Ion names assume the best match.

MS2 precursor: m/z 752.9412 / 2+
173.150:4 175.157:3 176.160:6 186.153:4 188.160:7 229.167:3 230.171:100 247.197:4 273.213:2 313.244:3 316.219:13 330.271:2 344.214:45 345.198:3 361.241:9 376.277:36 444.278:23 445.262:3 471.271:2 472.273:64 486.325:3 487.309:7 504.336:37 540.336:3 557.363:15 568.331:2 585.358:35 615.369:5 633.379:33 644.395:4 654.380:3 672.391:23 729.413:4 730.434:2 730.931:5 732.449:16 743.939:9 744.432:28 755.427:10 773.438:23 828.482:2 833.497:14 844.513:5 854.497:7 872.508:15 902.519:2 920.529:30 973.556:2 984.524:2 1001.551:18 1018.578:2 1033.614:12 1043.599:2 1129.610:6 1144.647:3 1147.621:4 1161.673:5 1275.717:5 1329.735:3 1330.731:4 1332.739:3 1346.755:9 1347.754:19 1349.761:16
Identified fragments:
  230.171 cleaved tag
  316.219 a(1)
  344.214 b(1)
  376.277 y(1)
  444.278 a(2)
  472.273 b(2)
  486.325 y(2)-H2O
  487.309 y(2)-NH3
  504.336 y(2)
  557.363 a(3)
  568.331 b(3)-NH3
  585.358 b(3)
  615.369 y(3)-H2O
  633.379 y(3)
  644.395 a(4)
  654.380 b(4)-H2O
  672.391 b(4)
  732.449 y(4)
  743.939 prec-H2O++
  744.432 prec-NH3++
  755.427 b(5)-H2O
  773.438 b(5)
  833.497 y(5)
  844.513 a(6)
  854.497 b(6)-H2O
  872.508 b(6)
  902.519 y(6)-H2O
  920.529 y(6)
  973.556 a(7)
  984.524 b(7)-NH3
  1001.551 b(7)
  1033.614 y(7)
  1129.610 b(8)
  1144.647 y(8)-NH3
  1161.673 y(8)
Call: (tmt)-NQLSTVEQK(tmt)
Match probability: 0.99
PTMs: a TMT 6/10/11-plex tag on the N-terminus and a TMT 6/10/11-plex tag on K9; Formula: C59[13C]8H115N15[15N]2O21; Error: +1.1 ppm; Backbone bonds with an ion: 8 of 8; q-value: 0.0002; Observed mass: 1503.868 Da

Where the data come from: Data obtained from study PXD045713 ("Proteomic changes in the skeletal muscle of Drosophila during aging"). Derived from Drosophila melanogaster. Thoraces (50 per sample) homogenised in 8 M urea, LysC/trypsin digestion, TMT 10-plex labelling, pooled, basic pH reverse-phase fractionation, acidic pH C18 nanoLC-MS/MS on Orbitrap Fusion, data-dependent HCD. Proteolysis was carried out with trypsin. Instrument: Orbitrap Fusion; fragmentation: HCD.